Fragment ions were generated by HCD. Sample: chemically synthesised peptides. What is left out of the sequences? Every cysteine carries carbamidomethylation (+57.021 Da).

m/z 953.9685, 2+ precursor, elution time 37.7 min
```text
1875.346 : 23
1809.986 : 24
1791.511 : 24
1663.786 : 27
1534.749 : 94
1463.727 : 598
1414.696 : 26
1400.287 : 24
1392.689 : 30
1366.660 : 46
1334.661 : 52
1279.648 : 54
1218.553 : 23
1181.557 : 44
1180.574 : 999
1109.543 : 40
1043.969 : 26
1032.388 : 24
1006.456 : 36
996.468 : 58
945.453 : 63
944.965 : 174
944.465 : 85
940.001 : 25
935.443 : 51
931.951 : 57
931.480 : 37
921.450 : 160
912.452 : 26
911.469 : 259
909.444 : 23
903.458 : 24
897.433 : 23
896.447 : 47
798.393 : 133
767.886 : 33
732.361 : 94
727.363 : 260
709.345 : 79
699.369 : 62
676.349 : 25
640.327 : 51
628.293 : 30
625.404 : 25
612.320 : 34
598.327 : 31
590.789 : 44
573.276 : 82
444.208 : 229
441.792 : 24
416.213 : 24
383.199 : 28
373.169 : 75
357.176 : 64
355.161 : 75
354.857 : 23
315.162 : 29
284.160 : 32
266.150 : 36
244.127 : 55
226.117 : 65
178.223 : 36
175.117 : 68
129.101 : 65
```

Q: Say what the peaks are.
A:
- y1, 175.12
- y4, 573.28
- y6, 798.39
- y7, 911.47
- y10, 1180.57
- y10++, 590.79
- y11, 1279.65
- y11++, 640.33
- y12, 1366.66
- y13, 1463.73
- y13++, 732.36
- y14, 1534.75
- y14++, 767.89
- y15, 1663.79
- y16++, 896.45
- b2, 244.13
- b3, 373.17
- b4, 444.21
- b6, 628.29
- b7, 727.36
- b10, 996.47
- b11, 1109.54
- b13, 1334.66
- b2-H2O, 226.12
- b3-H2O, 355.16
- b7-H2O, 709.35
- b14-NH3, 1414.70
- a4, 416.21
- a7, 699.37
- precursor-H2O++, 944.97
- precursor-NH3++, 945.45
- int PSV-H2O, 266.15
- int PSV, 284.16

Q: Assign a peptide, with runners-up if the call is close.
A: DKEAPSVPGDLPQPWDR (confident)